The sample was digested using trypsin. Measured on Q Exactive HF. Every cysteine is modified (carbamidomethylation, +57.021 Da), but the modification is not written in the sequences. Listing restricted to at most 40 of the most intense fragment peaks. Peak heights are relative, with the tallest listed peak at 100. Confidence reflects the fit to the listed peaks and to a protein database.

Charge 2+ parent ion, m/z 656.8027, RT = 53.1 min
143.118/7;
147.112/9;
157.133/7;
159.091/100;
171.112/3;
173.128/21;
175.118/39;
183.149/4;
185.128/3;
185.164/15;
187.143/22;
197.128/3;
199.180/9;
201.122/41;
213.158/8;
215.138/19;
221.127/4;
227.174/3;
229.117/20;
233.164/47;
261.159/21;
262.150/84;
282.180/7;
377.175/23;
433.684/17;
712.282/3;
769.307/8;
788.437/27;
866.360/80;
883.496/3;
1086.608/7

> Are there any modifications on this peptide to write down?
Yes, specifically deamidation on N9.

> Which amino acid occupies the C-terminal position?
Arginine, written R.

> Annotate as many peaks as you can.
y1 = 175.118; y2 = 262.150; y3 = 377.175; y6 = 712.282; y7 = 769.307; y8 = 866.360; y8^2 = 433.684; b2 = 261.159; a2 = 233.164; Imm-W = 159.091

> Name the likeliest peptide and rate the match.
FLWPGYGDN[Deamidated]SR 0.99

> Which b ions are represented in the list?
b2.

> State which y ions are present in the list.
y1, y2, y3, y6, y7 and y8.

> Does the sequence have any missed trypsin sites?
Count: 0.